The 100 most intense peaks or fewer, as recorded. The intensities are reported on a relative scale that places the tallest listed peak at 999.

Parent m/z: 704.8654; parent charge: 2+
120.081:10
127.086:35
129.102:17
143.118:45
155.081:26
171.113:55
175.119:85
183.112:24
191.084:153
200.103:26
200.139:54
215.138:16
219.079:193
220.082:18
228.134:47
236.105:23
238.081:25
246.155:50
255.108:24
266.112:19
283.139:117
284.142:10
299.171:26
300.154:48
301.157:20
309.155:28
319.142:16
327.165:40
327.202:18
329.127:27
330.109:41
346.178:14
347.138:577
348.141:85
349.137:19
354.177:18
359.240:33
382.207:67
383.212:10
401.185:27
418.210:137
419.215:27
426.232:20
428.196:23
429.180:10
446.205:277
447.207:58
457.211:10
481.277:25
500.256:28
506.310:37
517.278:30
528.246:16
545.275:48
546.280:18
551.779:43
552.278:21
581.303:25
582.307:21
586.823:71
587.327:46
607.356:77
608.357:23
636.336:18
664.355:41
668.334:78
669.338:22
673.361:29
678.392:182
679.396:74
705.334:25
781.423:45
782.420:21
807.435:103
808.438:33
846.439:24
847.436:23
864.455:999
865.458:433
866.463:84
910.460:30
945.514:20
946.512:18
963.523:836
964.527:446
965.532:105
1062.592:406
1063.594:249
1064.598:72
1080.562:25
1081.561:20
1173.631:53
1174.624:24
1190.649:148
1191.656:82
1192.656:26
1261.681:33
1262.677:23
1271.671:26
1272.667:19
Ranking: {"M[+15.9949]AQVVGEATFIAR": 0.99}
Modifications: oxidation on M1
Chemical formula: C61H101N17O19S
Precursor error: -1.3 ppm
Matched intensity: 87%
Backbone bonds with an ion: 12 of 12
Source protein: HEAT repeat-containing protein 5B (HEATR5B, Q9P2D3)
Residues: 879-891
Taxon: Homo sapiens
Peaks accounted for:
m/z 120.081: immonium F
m/z 155.081: b2-CH4SO+
m/z 175.119: y1+
m/z 191.084: a2+
m/z 200.103: internal AQ
m/z 200.139: internal QV-CO
m/z 219.079: b2+
m/z 220.082: b2+ isotope
m/z 228.134: internal QV
m/z 246.155: y2+
m/z 283.139: b3-CH4SO+
m/z 284.142: b3-CH4SO+ isotope
m/z 299.171: internal AQV
m/z 319.142: a3+
m/z 327.202: internal QVV
m/z 329.127: b3-H2O+
m/z 330.109: b3-NH3+
m/z 347.138: b3+
m/z 348.141: b3+ isotope
m/z 359.240: y3+
m/z 382.207: b4-CH4SO+
m/z 383.212: b4-CH4SO+ isotope
m/z 418.210: a4+
m/z 419.215: a4+ isotope
m/z 428.196: b4-H2O+
m/z 429.180: b4-NH3+
m/z 446.205: b4+
m/z 447.207: b4+ isotope
m/z 481.277: b5-CH4SO+
m/z 506.310: y4+
m/z 517.278: a5+
m/z 528.246: b5-NH3+
m/z 545.275: b5+
m/z 546.280: b5+ isotope
m/z 586.823: y11-H2O++
m/z 587.327: y11-H2O++ isotope
m/z 607.356: y5+
m/z 608.357: y5+ isotope
m/z 678.392: y6+
m/z 679.396: y6+ isotope
m/z 807.435: y7+
m/z 808.438: y7+ isotope
m/z 846.439: y8-H2O+
m/z 847.436: y8-H2O+ isotope
m/z 864.455: y8+
m/z 865.458: y8+ isotope
m/z 866.463: y8+ 2nd isotope
m/z 945.514: y9-H2O+
m/z 946.512: y9-H2O+ isotope
m/z 963.523: y9+
m/z 964.527: y9+ isotope
m/z 965.532: y9+ 2nd isotope
m/z 1062.592: y10+
m/z 1063.594: y10+ isotope
m/z 1064.598: y10+ 2nd isotope
m/z 1173.631: y11-NH3+
m/z 1174.624: y11-NH3+ isotope
m/z 1190.649: y11+
m/z 1191.656: y11+ isotope
m/z 1192.656: y11+ 2nd isotope
m/z 1261.681: y12+
m/z 1262.677: y12+ isotope

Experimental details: Taxonomy: Homo sapiens. Enzyme used for proteolysis: trypsin. Fragmentation technique: HCD.